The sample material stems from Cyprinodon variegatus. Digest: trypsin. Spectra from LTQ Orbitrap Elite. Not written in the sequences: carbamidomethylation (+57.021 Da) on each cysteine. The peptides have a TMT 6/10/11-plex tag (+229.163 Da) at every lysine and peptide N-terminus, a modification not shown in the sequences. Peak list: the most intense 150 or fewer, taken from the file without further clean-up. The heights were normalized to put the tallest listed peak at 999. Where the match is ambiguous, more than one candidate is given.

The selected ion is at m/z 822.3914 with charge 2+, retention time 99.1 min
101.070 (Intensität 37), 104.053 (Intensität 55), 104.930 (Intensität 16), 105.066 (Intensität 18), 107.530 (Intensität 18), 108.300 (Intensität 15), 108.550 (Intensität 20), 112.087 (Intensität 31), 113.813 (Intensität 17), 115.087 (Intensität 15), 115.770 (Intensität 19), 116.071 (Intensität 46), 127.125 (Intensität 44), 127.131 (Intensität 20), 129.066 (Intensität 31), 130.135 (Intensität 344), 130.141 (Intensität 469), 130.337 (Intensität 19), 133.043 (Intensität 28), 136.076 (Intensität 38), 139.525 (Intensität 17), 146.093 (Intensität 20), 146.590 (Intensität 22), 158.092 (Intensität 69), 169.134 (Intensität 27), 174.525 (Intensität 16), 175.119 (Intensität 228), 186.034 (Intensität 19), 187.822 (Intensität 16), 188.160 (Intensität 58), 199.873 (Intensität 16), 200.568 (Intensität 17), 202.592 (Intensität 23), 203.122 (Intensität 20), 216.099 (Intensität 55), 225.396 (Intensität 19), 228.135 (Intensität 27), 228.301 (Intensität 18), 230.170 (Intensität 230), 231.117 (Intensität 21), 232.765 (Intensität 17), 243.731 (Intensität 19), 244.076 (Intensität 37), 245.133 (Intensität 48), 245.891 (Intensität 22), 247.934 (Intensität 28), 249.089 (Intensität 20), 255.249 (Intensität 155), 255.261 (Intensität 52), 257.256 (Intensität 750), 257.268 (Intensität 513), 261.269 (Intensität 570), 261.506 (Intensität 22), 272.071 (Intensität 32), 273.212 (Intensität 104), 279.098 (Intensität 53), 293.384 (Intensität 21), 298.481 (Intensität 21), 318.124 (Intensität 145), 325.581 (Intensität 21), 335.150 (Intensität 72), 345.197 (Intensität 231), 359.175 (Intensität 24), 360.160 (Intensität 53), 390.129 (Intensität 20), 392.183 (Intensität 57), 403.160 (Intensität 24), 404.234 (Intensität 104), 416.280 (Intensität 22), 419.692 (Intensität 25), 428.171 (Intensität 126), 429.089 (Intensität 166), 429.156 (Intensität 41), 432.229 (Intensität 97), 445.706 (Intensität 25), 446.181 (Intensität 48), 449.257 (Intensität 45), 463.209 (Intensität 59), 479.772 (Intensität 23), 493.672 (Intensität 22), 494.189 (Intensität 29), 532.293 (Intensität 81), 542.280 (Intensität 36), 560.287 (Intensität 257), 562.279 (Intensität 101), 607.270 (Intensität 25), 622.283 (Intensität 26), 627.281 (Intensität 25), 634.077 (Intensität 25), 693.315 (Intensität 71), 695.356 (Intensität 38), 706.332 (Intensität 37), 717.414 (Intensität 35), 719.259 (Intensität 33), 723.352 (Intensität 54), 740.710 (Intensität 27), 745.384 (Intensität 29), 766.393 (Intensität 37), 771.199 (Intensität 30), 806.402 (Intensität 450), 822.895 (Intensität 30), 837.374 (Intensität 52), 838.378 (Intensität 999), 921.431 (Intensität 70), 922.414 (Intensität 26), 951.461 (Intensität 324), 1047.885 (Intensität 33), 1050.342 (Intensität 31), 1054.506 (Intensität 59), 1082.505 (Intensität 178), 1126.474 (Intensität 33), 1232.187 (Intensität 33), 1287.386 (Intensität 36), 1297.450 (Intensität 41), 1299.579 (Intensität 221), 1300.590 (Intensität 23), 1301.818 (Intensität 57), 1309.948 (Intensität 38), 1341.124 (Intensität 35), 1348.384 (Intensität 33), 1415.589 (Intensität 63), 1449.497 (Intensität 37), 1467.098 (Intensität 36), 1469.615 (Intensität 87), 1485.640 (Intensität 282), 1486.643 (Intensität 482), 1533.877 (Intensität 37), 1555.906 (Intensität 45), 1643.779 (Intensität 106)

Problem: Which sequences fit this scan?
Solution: DSQYDLMVQCR
P(correct): 0.99

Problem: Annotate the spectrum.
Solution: b5 838.378; tag reporter 130.141; y6 806.402; tag reporter 130.135; b6 951.461; b3 560.287; b1 345.197; tag ion 230.170; y1 175.119; y10 1299.579; b7 1082.505; y2-NH3 318.124; precursor 1643.779; a2 404.234; y4 562.279; b2 432.229; a3 532.293; y2 335.150; y5 693.315; y7 921.431; y1-NH3 158.092; y3 463.209; a7 1054.506; int(YDL) 392.183; int(SQ) 216.099; imm(M) 104.053; b4 723.352; int(DLM) 360.160; int(YD) 279.098; int(LM) 245.133; y3-NH3 446.181; tag reporter 127.125; imm(Y) 136.076; a4 695.356; imm(Q) 101.070; b3-H2O 542.280; imm(R-NH3) 112.087; int(SQYD) 494.189; imm(C(cam)) 133.043; int(VQ) 228.135; int(MVQ) 359.175; y10 M+1 1300.590; int(MV) 231.117; int(MV-CO) 203.122; tag reporter 127.131

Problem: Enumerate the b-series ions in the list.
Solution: b1, b2, b3, b4, b5, b6 and b7.

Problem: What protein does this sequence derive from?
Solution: Zona pellucida sperm-binding protein 4 (A0A3Q2CVQ4), residues 268 to 278 (not unique: other genes encoding it, 4).

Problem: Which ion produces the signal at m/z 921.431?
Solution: The signal at m/z 921.431 corresponds to y7, namely the last 7 residues (DLMVQCR), charge 1+.